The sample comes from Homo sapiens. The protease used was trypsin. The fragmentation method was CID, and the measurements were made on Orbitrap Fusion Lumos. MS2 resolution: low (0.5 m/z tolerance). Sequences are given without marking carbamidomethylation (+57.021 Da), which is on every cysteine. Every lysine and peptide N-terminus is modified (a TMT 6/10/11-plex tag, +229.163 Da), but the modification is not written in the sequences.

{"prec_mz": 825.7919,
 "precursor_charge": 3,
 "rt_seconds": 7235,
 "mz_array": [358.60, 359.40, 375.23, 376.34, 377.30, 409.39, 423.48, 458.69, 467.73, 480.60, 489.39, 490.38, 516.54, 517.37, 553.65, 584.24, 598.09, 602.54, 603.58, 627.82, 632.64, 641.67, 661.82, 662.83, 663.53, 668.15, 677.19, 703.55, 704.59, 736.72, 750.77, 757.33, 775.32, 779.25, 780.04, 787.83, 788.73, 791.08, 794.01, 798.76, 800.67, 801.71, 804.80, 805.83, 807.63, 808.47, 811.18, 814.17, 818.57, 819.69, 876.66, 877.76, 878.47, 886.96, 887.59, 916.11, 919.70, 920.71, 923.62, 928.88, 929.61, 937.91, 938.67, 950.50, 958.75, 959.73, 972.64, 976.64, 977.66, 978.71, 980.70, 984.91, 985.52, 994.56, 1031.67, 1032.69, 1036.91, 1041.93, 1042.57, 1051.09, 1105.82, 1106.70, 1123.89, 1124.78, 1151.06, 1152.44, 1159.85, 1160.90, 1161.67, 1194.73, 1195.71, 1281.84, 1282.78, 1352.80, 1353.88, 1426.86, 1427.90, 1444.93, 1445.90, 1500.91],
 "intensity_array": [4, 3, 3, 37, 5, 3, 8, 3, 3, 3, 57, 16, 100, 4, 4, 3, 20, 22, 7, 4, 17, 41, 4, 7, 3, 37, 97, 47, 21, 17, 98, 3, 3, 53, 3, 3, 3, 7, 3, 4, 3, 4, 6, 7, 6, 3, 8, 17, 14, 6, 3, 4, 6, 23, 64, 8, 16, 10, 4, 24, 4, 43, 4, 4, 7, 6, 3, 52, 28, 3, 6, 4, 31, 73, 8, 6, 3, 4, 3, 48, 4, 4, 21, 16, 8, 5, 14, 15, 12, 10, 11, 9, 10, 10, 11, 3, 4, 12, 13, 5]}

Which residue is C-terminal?
Lysine (K).

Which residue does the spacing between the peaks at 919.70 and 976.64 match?
For a gap of 56.94, the match is glycine (G), with residue mass 57.02.

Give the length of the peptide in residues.
16 amino acid residues.

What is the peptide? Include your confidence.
{"KEEADYSAFGTDTLIK": 0.99}

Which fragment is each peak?
376.34 y1, 377.30 y1+i, 423.48 b3²⁺, 489.39 y2, 490.38 y2+i, 516.54 b5²⁺, 598.09 y9²⁺ or b6²⁺, 602.54 y3, 603.58 y3+i, 632.64 y10-H2O²⁺ or b7-H2O²⁺, 641.67 y10²⁺ or b7²⁺, 668.15 b8-H2O²⁺, 677.19 b8²⁺, 703.55 y4, 704.59 y4+i, 750.77 b9²⁺, 779.25 b10²⁺, 818.57 y5, 819.69 y5+i, 886.96 b12²⁺, 919.70 y6, 920.71 y6+i, 937.91 b13²⁺, 976.64 y7, 977.66 y7+i, 1031.67 b5, 1032.69 b5+i, 1194.73 b6 or y9, 1281.84 y10 or b7, 1352.80 b8, 1426.86 y11-H2O, 1444.93 y11, 1445.90 y11+i

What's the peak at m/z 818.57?
The peak at m/z 818.57 belongs to y5, i.e. the last 5 residues (DTLIK), charge 1+.

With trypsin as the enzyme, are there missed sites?
1 found, after K1.